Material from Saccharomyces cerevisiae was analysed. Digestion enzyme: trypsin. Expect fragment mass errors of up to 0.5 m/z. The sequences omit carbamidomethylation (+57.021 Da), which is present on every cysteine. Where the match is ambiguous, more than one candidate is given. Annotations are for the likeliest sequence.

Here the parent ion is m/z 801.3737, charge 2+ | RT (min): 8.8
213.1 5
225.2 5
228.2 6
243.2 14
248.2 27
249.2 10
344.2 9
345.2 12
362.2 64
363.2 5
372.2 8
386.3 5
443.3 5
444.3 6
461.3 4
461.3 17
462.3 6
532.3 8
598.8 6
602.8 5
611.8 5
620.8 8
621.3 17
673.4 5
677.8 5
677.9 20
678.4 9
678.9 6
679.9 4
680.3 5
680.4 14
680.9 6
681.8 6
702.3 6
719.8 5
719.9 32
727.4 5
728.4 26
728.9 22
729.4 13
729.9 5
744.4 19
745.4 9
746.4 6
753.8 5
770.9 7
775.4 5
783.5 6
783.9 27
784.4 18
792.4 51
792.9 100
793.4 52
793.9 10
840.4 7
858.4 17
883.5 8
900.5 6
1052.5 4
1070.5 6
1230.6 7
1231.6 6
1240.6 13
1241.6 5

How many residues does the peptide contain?
Its length is 14 residues.

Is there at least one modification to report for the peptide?
None to report.

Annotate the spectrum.
m/z 248.2: y2 +TQ
m/z 362.2: y3 +N
m/z 461.3: y4 +V
m/z 532.3: y5 +A
m/z 744.4: y7 +PD
m/z 900.5: y8 +R
m/z 1230.6: y11 +SQD
m/z 680.4: y12^2 +E
m/z 243.2: b2 +EL
m/z 372.2: b3 +E
m/z 702.3: b6 +SQD
m/z 858.4: b7 +R
m/z 1070.5: b9 +PD
m/z 1240.6: b11 +AV
m/z 677.9: b12^2 +N
m/z 345.2: y3-17
m/z 443.3: y4-18
m/z 444.3: y4-17
m/z 727.4: y7-17
m/z 883.5: y8-17
m/z 225.2: b2-18
m/z 840.4: b7-18
m/z 1052.5: b9-18
m/z 344.2: a3 or y3-18
m/z 792.4: p-18^2
m/z 363.2: y3+i
m/z 462.3: y4+i
m/z 745.4: y7+i
m/z 1231.6: y11+i
m/z 1241.6: b11+i

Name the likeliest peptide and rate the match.
ELESQDRPDAVNTQ - confident, 99%